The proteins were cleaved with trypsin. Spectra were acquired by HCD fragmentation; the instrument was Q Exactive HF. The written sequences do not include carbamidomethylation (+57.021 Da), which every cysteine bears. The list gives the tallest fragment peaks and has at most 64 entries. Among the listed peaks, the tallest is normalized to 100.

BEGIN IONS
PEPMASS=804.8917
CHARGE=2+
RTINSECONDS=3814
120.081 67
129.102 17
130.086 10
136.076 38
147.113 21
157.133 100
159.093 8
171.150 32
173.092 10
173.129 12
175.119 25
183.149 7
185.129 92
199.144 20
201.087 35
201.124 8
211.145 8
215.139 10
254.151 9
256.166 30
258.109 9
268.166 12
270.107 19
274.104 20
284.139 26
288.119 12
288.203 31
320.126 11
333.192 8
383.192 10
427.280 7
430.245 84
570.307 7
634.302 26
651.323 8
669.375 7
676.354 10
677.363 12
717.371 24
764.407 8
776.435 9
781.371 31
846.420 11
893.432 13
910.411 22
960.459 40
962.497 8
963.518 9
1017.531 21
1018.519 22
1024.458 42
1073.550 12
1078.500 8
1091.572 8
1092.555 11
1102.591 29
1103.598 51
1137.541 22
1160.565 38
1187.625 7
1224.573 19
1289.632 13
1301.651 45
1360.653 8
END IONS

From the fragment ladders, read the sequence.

The 2+ precursor at m/z 804.8917 corresponds to a neutral mass of 1607.769 Da.

y ions in order from the C-terminus, measured from water plus a proton (19.018):
y1 147.113: +128.095 = K
y2 333.192: +186.079 = W
y3 430.245: +97.053 = P
y5 634.302: +204.057 = a gap that fits G + M(+15.99) (order open)
y6 781.371: +147.069 = F
y7 910.411: +129.040 = E
y8 1024.458: +114.047 = N
y9 1137.541: +113.083 = L/I
y10 1224.573: +87.032 = S
From the last y ion to the intact peptide (MH+): 384.20 = a stretch that the mass alone does not identify

b ladder, read from the N-terminal end, beginning with a proton (1.007):
b2 185.129: +184.122 = a gap that fits A + L/I (order open)
b3 256.166: +71.037 = A

From b 256.166, y 1224.573 and the neutral mass: 129.04 = E

Putting the steps together: [184.122 Da]AESLNEF[204.057 Da]PWK. This is not a full sequence. Each L may be isoleucine.

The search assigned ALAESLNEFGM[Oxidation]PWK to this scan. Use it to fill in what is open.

The gap of 184.122 is AL, calculated 184.121.
The gap of 204.057 is GM[Oxidation], calculated 204.057.
Calculated mass 1607.765 Da; observed 1607.769 Da.

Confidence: 99%
Peak annotations: [(147.113, "y1+"), (333.192, "y2+"), (430.245, "y3+"), (634.302, "y5+"), (781.371, "y6+"), (910.411, "y7+"), (1024.458, "y8+"), (1137.541, "y9+"), (1224.573, "y10+"), (185.129, "b2+"), (256.166, "b3+"), (129.102, "y1-H2O+"), (130.086, "y1-NH3+"), (570.307, "y5-CH4SO+"), (717.371, "y6-CH4SO+"), (846.420, "y7-CH4SO+"), (960.459, "y8-CH4SO+"), (1360.653, "y12-CH4SO+"), (157.133, "a2+"), (173.092, "int(AE-CO)"), (173.129, "int(SL-CO)"), (201.087, "int(AE)"), (201.124, "int(SL)"), (270.107, "int(AES-H2O)"), (284.139, "int(PW)"), (288.119, "int(AES)"), (120.081, "F immonium"), (159.093, "W immonium")]